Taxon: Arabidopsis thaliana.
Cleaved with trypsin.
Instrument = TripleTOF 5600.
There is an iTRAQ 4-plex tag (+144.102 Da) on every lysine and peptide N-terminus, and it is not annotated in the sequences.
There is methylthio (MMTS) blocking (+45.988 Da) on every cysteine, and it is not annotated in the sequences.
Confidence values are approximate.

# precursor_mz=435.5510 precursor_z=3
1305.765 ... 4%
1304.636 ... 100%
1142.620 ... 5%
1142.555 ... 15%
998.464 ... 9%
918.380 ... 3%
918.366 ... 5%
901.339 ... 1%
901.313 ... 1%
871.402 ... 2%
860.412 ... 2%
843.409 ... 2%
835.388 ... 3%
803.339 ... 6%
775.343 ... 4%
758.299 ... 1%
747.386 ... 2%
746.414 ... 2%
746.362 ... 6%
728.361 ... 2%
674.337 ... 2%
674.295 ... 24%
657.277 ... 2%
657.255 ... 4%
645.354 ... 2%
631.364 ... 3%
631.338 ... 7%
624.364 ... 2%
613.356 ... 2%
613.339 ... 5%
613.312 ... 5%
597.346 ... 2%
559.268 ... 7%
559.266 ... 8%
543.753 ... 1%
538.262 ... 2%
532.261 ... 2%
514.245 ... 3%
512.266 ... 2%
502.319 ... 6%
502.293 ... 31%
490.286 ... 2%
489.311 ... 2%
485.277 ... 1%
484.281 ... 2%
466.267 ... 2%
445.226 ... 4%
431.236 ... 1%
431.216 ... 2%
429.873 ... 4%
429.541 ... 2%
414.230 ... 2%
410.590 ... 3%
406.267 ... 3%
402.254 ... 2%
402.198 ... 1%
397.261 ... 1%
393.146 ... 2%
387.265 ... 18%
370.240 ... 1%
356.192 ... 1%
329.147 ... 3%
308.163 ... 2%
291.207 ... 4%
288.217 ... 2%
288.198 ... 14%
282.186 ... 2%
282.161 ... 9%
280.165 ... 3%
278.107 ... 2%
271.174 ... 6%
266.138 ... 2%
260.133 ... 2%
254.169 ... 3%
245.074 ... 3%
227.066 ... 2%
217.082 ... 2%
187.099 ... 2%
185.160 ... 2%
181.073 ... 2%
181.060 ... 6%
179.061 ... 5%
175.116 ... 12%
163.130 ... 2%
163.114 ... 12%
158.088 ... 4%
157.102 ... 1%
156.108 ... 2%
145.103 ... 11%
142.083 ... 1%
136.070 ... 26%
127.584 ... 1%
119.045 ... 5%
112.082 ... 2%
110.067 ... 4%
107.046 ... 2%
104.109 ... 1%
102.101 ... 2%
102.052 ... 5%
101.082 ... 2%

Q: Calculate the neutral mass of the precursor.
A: In daltons, 1303.631, from (m/z − 1.00728) × 3.

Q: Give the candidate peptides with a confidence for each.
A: HYNDEDVIR (almost certain)

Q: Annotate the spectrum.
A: y1 at 175.116 | a1 at 254.169 | y2-17 at 271.174 | b1 at 282.161 | y2 at 288.198 | b4-17(2+) at 329.147 | y3-17 at 370.240 | y3 at 387.265 | p-18(3+) at 429.541 | p-17(3+) at 429.873 | b2 at 445.226 | y4-18 at 484.281 | y4-17 at 485.277 | y4 at 502.293 | b3 at 559.268 | y5-18 at 613.339 | y5 at 631.338 | b4-17 at 657.277 | b4 at 674.295 | y6-18 at 728.361 | y6 at 746.362 | a5 at 775.343 | b5 at 803.339 | y7 at 860.412 | b6-17 at 901.339 | b6 at 918.366

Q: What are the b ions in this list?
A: b1, b2, b3, b4, b5 and b6.

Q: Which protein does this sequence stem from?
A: Annexin D1 (ANN1, Q9SYT0), residues 183 to 191 (not unique: other genes encoding it, 1).

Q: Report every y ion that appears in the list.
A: y1, y2, y3, y4, y5, y6 and y7.